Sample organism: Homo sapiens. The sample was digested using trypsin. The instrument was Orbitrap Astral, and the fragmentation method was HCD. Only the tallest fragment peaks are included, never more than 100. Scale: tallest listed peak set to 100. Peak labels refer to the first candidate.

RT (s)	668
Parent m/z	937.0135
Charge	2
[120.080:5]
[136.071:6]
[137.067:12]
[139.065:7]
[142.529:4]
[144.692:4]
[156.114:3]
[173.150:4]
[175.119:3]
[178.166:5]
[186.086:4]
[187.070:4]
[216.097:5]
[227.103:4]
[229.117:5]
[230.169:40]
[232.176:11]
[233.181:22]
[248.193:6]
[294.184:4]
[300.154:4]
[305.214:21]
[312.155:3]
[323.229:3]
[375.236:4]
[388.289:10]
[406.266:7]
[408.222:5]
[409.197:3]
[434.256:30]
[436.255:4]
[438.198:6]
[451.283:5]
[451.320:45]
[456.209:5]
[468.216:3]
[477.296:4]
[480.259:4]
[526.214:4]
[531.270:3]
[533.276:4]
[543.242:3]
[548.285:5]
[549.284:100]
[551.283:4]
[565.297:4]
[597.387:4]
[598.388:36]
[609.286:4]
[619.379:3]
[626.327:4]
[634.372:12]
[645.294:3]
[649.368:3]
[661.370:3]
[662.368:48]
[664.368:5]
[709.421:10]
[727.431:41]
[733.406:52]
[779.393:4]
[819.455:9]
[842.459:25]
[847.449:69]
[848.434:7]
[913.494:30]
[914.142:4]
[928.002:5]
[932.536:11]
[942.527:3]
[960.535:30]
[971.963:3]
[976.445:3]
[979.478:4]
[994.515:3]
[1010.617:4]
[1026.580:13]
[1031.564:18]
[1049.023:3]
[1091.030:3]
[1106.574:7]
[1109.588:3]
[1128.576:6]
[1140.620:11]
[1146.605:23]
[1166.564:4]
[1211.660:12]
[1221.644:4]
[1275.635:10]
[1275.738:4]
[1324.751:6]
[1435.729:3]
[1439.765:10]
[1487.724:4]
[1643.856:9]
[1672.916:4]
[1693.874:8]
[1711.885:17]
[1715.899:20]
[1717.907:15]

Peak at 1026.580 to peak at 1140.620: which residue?
The gap equals 114.040 and corresponds to asparagine (N), which has a residue mass of 114.043.

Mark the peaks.
451.32 is y1; 598.39 is y2; 727.43 is y3; 842.46 is y4; 913.49 is y5; 1026.58 is y6; 1140.62 is y7; 1211.66 is y8; 1324.75 is y9; 1439.77 is y10; 434.26 is b1; 549.28 is b2; 662.37 is b3; 733.41 is b4; 847.45 is b5; 960.54 is b6; 1031.56 is b7; 1146.61 is b8; 1275.64 is b9; 709.42 is y3-18; 531.27 is b2-18; 942.53 is b6-18; 1128.58 is b8-18; 406.27 is a1; 634.37 is a3; 819.46 is a5; 932.54 is a6; 928.00 is precursor-18^2+; 186.09 is AN internal; 187.07 is AD internal; 229.12 is DI internal; 300.15 is DIA internal; 120.08 is immonium F; 305.21 is cleaved tag

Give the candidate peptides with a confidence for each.
(tmtpro)-EDIANLADEFK(tmtpro), high

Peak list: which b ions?
b1, b2, b3, b4, b5, b6, b7, b8 and b9.

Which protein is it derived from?
Aconitate hydratase, mitochondrial (ACO2, Q99798), residues 313 to 323.